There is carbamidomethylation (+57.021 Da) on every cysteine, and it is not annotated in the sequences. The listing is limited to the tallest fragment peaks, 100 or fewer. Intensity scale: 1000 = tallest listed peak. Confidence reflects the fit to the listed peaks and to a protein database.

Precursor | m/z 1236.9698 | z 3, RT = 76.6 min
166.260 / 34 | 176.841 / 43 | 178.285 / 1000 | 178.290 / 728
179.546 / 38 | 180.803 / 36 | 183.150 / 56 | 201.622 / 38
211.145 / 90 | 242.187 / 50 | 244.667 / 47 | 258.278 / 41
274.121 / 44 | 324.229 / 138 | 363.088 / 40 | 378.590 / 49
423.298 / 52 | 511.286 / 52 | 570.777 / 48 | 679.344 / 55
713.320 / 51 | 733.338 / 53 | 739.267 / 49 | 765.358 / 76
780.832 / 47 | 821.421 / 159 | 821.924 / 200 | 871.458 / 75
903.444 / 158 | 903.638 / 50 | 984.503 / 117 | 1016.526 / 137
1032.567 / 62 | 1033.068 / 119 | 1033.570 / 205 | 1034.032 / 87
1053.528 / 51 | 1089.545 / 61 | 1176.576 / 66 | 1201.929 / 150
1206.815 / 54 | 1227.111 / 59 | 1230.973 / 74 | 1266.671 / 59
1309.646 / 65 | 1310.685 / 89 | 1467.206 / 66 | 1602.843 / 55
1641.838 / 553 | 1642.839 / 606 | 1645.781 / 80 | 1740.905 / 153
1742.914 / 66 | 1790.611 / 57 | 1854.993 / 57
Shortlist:
1) ALMMSTNNILSPAN[+0.9840]GEPIIVPSQDVVLGLYYMTR (25%)
2) ALMMSTNNILSPANGEPIIVPSQ[+0.9840]DVVLGLYYMTR (20%)
3) ALMMSTNNILSPANGEPIIVPSQDVVLGLYYMTR selected as M+1 (10%)
What each peak is under the best match: 1642.84 is y14 M+1 | 1641.84 is y14 | 1033.57 is y18²⁺ M+2 | 821.92 is y14²⁺ M+1 | 821.42 is y14²⁺ | 903.44 is y7 | 1740.91 is y15 | 324.23 is internal PII | 1016.53 is y8 | 1033.07 is y18²⁺ M+1 | 1310.69 is y24²⁺ | 1230.97 is parent-H2O³⁺ | 1176.58 is b11 | 1032.57 is y18²⁺ | 1089.55 is b10 | 733.34 is y5 | 423.30 is internal PIIV

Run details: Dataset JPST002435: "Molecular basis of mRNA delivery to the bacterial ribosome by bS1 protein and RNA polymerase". The sample was prepared from Escherichia coli. The sample: fraction: peptide SEC fraction 5. Digestion was done with trypsin. Fragmentation by HCD; spectra measured on Orbitrap Fusion Lumos.